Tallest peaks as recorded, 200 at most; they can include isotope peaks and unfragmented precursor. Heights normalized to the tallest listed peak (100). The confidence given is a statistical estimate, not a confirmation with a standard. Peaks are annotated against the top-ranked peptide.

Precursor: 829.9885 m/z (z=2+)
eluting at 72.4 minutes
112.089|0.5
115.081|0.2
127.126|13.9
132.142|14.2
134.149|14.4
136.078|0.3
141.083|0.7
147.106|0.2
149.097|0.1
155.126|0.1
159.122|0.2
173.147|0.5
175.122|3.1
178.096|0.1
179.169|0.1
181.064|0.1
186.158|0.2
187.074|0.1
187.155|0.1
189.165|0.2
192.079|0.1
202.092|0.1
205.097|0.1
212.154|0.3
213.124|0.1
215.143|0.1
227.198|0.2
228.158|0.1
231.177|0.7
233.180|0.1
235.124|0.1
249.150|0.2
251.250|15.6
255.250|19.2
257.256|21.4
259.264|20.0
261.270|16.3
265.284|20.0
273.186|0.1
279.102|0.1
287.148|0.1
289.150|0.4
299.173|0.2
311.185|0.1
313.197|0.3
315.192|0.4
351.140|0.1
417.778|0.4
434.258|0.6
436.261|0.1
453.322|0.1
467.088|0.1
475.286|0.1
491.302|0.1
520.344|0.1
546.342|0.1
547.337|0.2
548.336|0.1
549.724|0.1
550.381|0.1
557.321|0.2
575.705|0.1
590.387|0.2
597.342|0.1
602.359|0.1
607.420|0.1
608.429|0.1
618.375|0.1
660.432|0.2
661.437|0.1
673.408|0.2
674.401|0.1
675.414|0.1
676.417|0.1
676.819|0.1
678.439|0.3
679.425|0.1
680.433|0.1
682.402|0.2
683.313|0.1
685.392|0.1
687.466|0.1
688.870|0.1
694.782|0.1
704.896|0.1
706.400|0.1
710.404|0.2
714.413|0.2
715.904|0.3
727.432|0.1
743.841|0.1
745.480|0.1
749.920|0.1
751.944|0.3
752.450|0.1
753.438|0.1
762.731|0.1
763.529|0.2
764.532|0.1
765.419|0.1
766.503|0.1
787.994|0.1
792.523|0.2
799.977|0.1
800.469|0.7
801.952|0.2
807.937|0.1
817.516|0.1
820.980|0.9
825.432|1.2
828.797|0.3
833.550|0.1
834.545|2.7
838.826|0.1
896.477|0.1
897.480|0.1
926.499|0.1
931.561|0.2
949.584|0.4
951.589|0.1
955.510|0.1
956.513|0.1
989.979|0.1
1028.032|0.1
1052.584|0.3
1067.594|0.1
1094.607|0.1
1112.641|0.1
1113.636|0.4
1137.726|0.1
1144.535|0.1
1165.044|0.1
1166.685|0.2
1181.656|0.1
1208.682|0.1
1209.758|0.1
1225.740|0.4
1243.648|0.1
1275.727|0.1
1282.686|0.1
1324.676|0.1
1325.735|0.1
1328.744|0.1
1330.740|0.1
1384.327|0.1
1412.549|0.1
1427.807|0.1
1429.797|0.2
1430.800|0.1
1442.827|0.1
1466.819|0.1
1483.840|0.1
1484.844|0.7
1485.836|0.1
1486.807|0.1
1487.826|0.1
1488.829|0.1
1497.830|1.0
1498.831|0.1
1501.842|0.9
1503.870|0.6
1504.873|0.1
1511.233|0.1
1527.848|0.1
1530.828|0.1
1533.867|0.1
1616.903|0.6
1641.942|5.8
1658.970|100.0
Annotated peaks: 175.12 -> y1 +R; 607.42 -> y2 +K[TMTpro]; 834.55 -> y5 +AGV; 417.78 -> y5^2+; 949.58 -> y6 +D; 475.29 -> y6^2+; 1112.64 -> y7 +Y; 1225.74 -> y8 +L; 434.26 -> b1 +[TMTpro]-E; 547.34 -> b2 +L; 710.40 -> b3 +Y; 825.43 -> b4 +D; 896.48 -> b5 +A; 1484.84 -> b8 +GVK[TMTpro]; 590.39 -> y2-NH3; 817.52 -> y5-NH3; 931.56 -> y6-H2O; 1094.61 -> y7-H2O; 1208.68 -> y8-NH3; 682.40 -> a3; 820.98 -> parent-H2O^2+; 1658.97 -> parent; 136.08 -> immonium Y; 127.13 -> tag reporter; 132.14 -> tag reporter; 134.15 -> tag reporter; 548.34 -> b2 isotope; 897.48 -> b5 isotope; 1485.84 -> b8 isotope
Assignment: [TMTpro]-ELYDAGVK[TMTpro]R (prob. 90%)
Theoretical neutral mass: 1657.9649 Da | Intensity explained: 53% | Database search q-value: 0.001

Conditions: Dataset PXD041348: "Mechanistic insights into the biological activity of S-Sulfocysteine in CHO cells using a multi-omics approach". The sample derives from Cricetulus griseus. The sample: run type: fraction series; strain: CHO-K1 GS; material: cells; extract: tryptic peptides, high pH reversed-phase fraction; fraction: fraction 3. Proteins were digested with trypsin. The instrument used was timsTOF Pro.